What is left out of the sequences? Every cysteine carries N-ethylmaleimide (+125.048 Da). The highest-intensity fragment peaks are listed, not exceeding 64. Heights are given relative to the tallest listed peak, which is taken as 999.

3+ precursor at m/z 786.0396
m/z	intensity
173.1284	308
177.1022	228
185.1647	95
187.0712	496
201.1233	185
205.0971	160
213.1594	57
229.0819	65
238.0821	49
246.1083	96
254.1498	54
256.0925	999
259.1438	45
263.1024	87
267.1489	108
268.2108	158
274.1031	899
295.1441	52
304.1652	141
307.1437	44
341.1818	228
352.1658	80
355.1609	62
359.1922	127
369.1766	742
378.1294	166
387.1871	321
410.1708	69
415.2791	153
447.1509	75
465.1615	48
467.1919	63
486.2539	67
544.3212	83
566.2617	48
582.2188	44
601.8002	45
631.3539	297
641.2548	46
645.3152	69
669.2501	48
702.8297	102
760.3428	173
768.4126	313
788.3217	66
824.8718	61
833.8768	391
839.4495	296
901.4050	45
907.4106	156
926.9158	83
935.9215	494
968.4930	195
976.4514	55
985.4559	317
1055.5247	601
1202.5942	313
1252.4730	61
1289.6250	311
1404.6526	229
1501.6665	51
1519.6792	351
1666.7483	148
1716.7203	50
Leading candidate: DASIVGFFDDSFSEAHSEFLK(+8.01)
Confidence in the match: 90%
Mods: a heavy SILAC label on K21 | Precursor mass error: +7.8 ppm | Measured neutral mass: 2355.097 Da | Residues the ladder does not order: D1-A2, L20-K21
Fragment ions: y2 = 268.2108 | y3 = 415.2791 | y4 = 544.3212 | y5 = 631.3539 | y6 = 768.4126 | y7 = 839.4495 | y8 = 968.4930 | y9 = 1055.5247 | y10 = 1202.5942 | y10^2 = 601.8002 | y11 = 1289.6250 | y11^2 = 645.3152 | y12 = 1404.6526 | y12^2 = 702.8297 | y13 = 1519.6792 | y13^2 = 760.3428 | y14 = 1666.7483 | y14^2 = 833.8768 | y15^2 = 907.4106 | y16^2 = 935.9215 | y17^2 = 985.4559 | b2 = 187.0712 | b3 = 274.1031 | b4 = 387.1871 | b5 = 486.2539 | y13-H2O = 1501.6665 | y14-H2O^2 = 824.8718 | y16-H2O^2 = 926.9158 | y17-H2O^2 = 976.4514 | b3-H2O = 256.0925 | b4-H2O = 369.1766 | a3 = 246.1083 | a4 = 359.1922 | internal-SI-CO = 173.1284 | internal-GF-CO = 177.1022 | internal-IV-CO = 185.1647 | internal-SI = 201.1233 | internal-GF = 205.0971 | internal-IV = 213.1594 | internal-FD = 263.1024 | internal-FF-CO = 267.1489 | internal-FF = 295.1441 | internal-VGF = 304.1652 | internal-GFF = 352.1658 | internal-FDD = 378.1294 | internal-FFD = 410.1708 | internal-FDDS = 465.1615 | internal-GFFD = 467.1919

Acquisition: Digestion: trypsin. The instrument was Q Exactive HF, and the fragmentation method was HCD.